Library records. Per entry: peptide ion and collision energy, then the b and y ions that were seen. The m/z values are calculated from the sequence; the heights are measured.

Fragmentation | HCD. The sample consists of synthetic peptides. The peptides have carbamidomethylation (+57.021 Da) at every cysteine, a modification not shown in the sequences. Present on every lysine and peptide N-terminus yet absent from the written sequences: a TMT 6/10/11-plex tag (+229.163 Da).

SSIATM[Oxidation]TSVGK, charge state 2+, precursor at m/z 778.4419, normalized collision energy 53
<peaks>
317.202=64% b1
404.234=100% b2
433.297=33% y2
517.318=40% b3
532.366=11% y3
588.355=30% b4
619.398=22% y4
689.403=11% b5
720.445=2% y5
</peaks>

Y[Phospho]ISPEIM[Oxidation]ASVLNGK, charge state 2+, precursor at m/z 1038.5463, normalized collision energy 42
<peaks>
376.276=23% y1
433.297=35% y2
473.200=100% b1
547.340=33% y3
586.284=34% b2
660.424=28% y4
673.316=33% b3
759.493=12% y5
770.369=2% b4
846.525=13% y6
899.411=29% b5
917.562=10% y7
1012.495=10% b6
1064.597=1% y8
</peaks>

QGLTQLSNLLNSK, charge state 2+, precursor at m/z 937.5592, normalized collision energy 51
<peaks>
358.229=91% b1
376.276=19% y1
415.250=100% b2
463.308=17% y2
528.334=55% b3
577.351=10% y3
629.382=33% b4
690.435=4% y4
730.438=2% y11^2
757.441=33% b5
870.525=6% b6
957.557=3% b7
1071.600=4% b8
</peaks>

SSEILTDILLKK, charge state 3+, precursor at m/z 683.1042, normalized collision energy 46
<peaks>
317.202=20% b1
367.270=3% y2^2
376.276=38% y1
404.234=16% b2
423.812=6% y3^2
480.355=7% y4^2
533.277=100% b3
536.897=15% y5^2
594.410=2% y6^2
644.934=3% y7^2
646.361=67% b4
701.476=2% y8^2
733.534=20% y2
758.018=1% y9^2
759.445=27% b5
836.518=2% b11^2
846.618=17% y3
860.493=8% b6
959.702=12% y4
975.520=76% b7
1072.786=4% y5
1088.604=16% b8
1187.813=4% y6
1201.688=9% b9
1288.860=6% y7
1314.772=3% b10
1401.944=3% y8
</peaks>

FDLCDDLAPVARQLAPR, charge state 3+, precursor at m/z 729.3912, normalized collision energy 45
<peaks>
175.119=35% y1
272.172=21% y2
343.209=10% y3
370.730=2% y6^2
377.239=15% b1
406.248=2% y7^2
456.293=9% y4
492.266=100% b2
504.309=11% y9^2
539.828=6% y10^2
584.352=15% y5
596.370=27% y11^2
605.350=40% b3
653.883=8% y12^2
711.397=1% y13^2
740.453=1% y6
765.380=11% b4
791.412=2% y14^2
801.911=2% b12^2
811.490=2% y7
847.954=5% y15^2
880.407=22% b5
910.558=1% y8
995.434=85% b6
1007.611=10% y9
1078.648=3% y10
1108.518=8% b7
1179.555=7% b8
1191.732=2% y11
</peaks>

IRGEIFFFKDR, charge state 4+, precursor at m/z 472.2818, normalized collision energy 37
<peaks>
175.119=86% y1
250.181=11% b2^2
278.692=2% b3^2
290.146=3% y2
324.206=1% y3^2
343.213=26% b4^2
343.254=8% b1
397.740=14% y4^2
399.755=18% b5^2
463.257=1% y9^3
471.274=31% y5^2
473.290=40% b6^2
532.994=20% b9^3
544.808=57% y6^2
546.824=18% b7^2
571.336=100% b10^3
601.350=21% y7^2
620.358=13% b8^2
665.871=3% y8^2
694.382=9% y9^2
798.503=2% b5
945.572=3% b6
</peaks>

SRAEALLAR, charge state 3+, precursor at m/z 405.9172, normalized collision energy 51
<peaks>
175.119=100% y1
237.155=22% b2^2
246.156=25% y2
272.674=5% b3^2
317.202=21% b1
337.195=66% b4^2
359.240=17% y3
372.224=3% y7^2
372.714=9% b5^2
472.324=10% y4
473.303=3% b2
543.361=11% y5
672.404=11% y6
673.383=21% b4
743.441=5% y7
744.420=7% b5
</peaks>

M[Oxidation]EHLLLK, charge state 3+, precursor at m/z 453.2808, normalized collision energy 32
<peaks>
322.157=77% b3^2
376.276=50% y1
377.206=2% b1
378.699=33% b4^2
426.797=1% y5^2
435.241=8% b5^2
489.360=100% y2
506.248=11% b2
602.444=77% y3
643.307=46% b3
715.528=15% y4
756.391=4% b4
</peaks>

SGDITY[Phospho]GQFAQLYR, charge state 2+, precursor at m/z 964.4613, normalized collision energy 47
<peaks>
175.119=59% y1
317.202=17% b1
338.182=11% y2
374.224=12% b2
451.266=6% y3
489.251=100% b3
579.325=4% y4
602.335=21% b4
650.362=5% y5
703.382=22% b5
797.430=2% y6
946.412=4% b6
982.510=2% y8
1003.434=4% b7
1131.492=3% b8
</peaks>